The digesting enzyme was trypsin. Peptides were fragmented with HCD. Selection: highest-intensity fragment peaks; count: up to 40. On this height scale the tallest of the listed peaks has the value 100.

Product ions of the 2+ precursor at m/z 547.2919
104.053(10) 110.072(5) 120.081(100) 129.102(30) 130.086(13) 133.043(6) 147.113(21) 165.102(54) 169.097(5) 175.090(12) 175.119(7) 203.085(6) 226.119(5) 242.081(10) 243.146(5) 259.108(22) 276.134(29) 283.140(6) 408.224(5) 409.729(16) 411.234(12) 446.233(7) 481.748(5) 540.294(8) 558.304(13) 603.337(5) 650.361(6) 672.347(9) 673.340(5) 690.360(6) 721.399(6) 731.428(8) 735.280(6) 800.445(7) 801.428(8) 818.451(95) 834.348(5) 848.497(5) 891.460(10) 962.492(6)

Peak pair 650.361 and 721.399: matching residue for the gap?
That is a gap of 71.038, so it matches alanine (A) (residue mass 71.037).

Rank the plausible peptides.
{"FQPANKFNK": 0.99}

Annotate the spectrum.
{"imm. F": 120.081, "y7+": 818.451, "y1-H2O+": 129.102, "b2+": 276.134, "b2-NH3+": 259.108, "y1+": 147.113, "y7++": 409.729, "y1-NH3+": 130.086, "internal PANKF": 558.304, "internal PANK": 411.234, "internal PANKFN": 672.347, "y7-NH3+": 801.428, "internal PAN": 283.140, "y6+": 721.399, "y5+": 650.361, "y2-H2O+": 243.146, "internal PA": 169.097, "internal QP": 226.119, "y3+": 408.224}

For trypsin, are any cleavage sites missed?
1, namely after K6.

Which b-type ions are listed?
b2.

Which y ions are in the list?
y1, y3, y5, y6 and y7.

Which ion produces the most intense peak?
m/z 120.081 is labelled imm. F, which refers to the immonium ion of phenylalanine.